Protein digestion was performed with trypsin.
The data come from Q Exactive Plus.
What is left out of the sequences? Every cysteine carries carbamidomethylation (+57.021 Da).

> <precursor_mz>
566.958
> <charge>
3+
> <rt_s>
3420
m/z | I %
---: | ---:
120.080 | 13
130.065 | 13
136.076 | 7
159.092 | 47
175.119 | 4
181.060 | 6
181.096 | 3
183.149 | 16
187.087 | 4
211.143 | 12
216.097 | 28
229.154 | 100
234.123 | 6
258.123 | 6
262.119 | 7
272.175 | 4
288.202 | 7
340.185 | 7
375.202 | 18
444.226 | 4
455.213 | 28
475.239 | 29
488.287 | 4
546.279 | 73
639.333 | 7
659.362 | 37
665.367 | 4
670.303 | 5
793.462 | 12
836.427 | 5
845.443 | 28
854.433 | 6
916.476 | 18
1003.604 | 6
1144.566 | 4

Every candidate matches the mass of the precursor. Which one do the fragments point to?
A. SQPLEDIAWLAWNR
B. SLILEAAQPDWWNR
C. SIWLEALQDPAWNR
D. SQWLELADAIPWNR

Result: A, SQPLEDIAWLAWNR. b and y ions with a match: 9 for A, 2 for B, 3 for C and 3 for D.

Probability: 99%
Fragment ions:
y_1 175.12
y_3 475.24
y_4 546.28
y_5 659.36
y_6 845.44
y_7 916.48
b_2 216.10
b_6 670.30
b_8 854.43
b_8-H2O 836.43
PL-CO internal 183.15
PL internal 211.14
AW internal 258.12
PLE internal 340.19
PLED internal 455.21
PLEDIA internal 639.33
imm(W) 159.09